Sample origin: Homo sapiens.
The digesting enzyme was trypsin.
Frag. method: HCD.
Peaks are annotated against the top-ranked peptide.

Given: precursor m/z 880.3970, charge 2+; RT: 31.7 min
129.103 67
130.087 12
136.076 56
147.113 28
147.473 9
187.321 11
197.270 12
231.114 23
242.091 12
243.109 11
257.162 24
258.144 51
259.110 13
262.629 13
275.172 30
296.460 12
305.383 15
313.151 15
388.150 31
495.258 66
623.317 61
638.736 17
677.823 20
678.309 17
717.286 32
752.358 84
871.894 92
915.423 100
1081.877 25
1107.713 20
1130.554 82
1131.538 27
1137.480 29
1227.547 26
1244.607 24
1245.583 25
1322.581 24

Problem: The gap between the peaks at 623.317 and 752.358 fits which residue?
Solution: Spacing 129.041 -> glutamate (E), residue mass 129.043.

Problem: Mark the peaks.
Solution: 147.113 y1 | 275.172 y2 | 495.258 y4 | 623.317 y5 | 752.358 y6 | 915.423 y7 | 1130.554 y9 | 1244.607 y10 | 259.110 b2 | 388.150 b3 | 717.286 b6 | 1137.480 b9 | 1322.581 b11 | 129.103 y1-H2O | 130.087 y1-NH3 | 257.162 y2-H2O | 258.144 y2-NH3 | 677.823 y11-H2O^2 | 678.309 y11-NH3^2 | 231.114 a2 | 871.894 p-NH3^2 | 243.109 int. QN | 136.076 imm Y

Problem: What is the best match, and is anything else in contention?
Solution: (pyro)-QFEQNSKYEQGYQK (prob. 99%)

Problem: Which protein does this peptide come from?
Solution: Probable E3 ubiquitin-protein ligase HERC6 (HERC6, Q8IVU3), residues 910 to 923.

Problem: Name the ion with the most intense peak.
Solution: m/z 915.423 = y7; the last 7 residues (YEQGYQK), charge 1+.

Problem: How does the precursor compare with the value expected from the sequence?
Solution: Calculation gives m/z 880.3997, hence an error of -3.1 ppm.